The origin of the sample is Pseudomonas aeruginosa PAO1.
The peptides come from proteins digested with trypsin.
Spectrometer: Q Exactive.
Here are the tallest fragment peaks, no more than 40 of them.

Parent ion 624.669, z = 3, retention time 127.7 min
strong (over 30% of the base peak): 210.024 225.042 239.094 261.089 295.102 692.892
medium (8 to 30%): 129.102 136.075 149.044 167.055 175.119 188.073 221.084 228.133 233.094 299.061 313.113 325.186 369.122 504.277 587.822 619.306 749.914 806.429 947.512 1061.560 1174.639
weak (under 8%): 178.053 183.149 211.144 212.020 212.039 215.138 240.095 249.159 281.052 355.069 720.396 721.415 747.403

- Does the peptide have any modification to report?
  No modification to report.

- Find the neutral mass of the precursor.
  The expression (m/z − 1.00728) × 3 evaluates to 1870.985 Da.

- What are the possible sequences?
  MEINPILNSIKDLSER
Assignment confidence: 99%

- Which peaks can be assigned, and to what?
  y1: 175.119
a2: 233.094
b2: 261.089
int. INP: 325.186
y4: 504.277
y10++: 587.822
y5: 619.306
y12++: 692.892
y6: 747.403
y13++: 749.914
y8: 947.512
y9: 1061.560
y10: 1174.639